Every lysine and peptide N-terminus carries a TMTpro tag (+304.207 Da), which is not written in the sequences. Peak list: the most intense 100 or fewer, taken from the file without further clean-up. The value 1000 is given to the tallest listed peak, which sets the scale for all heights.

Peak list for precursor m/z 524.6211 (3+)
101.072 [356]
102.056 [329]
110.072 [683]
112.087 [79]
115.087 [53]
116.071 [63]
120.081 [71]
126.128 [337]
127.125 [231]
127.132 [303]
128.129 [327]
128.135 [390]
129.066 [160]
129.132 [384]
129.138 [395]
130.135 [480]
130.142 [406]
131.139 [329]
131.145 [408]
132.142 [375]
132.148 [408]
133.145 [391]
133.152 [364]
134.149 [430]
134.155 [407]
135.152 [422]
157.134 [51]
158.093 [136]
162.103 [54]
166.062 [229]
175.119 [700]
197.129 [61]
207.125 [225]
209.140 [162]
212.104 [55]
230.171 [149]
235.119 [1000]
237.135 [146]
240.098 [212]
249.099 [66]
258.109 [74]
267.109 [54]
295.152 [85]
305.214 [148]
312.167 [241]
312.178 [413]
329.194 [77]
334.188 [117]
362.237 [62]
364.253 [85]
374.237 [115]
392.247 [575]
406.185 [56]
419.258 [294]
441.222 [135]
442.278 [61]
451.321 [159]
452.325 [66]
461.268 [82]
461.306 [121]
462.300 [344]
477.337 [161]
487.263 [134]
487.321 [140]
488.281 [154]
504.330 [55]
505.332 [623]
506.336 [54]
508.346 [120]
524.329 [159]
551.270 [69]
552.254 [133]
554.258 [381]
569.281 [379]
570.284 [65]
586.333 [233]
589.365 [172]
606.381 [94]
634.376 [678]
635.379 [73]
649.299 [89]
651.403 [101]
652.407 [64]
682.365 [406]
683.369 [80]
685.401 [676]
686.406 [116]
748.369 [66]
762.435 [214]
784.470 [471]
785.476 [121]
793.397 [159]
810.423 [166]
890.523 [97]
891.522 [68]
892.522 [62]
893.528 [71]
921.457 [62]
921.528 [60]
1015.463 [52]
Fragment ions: imm Q at 101.072, imm E at 102.056, imm H at 110.072, imm R-17 at 112.087, reporter at 126.128, reporter at 127.125, reporter at 127.132, reporter at 128.129, reporter at 128.135, reporter at 129.132, reporter at 129.138, reporter at 130.135, reporter at 130.142, reporter at 131.139, reporter at 131.145, reporter at 132.142, reporter at 132.148, reporter at 133.145, reporter at 133.152, reporter at 134.149, reporter at 134.155, reporter at 135.152, y1-17 at 158.093, y1 at 175.119, int EQ-18 at 240.098, int EH-18 at 249.099, int EQ at 258.109, int EH at 267.109, y2-17 at 295.152, intact tag at 305.214, y2 at 312.178, a1 at 364.253, b1 at 392.247, y3 at 441.222, a2 at 477.337, b2-18 at 487.321, b2 at 505.332, b2 13C at 506.336, y4-18 at 551.270, y4-17 at 552.254, y4 at 569.281, y4 13C at 570.284, a3 at 606.381, b3 at 634.376, b3 13C at 635.379, y5 at 682.365, y5 13C at 683.369, b4 at 762.435, y6-17 at 793.397, y6 at 810.423, y7-17 at 921.457
Sequences that fit:
- SLEQQLQEHR | firm
Mods: only the fixed ones; Formula: C60[13C]7H111N19[15N]2O22; Monoisotopic mass: 1570.8388 Da; Mass error: +1.7 ppm; Intensity explained: 65%; Bond coverage: 9 of 9; Protein match: Serine/threonine-protein kinase SIK2 (Sik2, Q8CFH6); Species: Mus musculus; Measured neutral mass: 1570.841 Da; Residues whose order the peaks leave open: none

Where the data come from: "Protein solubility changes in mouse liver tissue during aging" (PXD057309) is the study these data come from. Organism of origin: Mus musculus. The sample: run type: fraction series; material: liver; fraction: 22. The protein sample was treated with trypsin for digestion. Fragmentation: HCD; instrument: Orbitrap Exploris 480.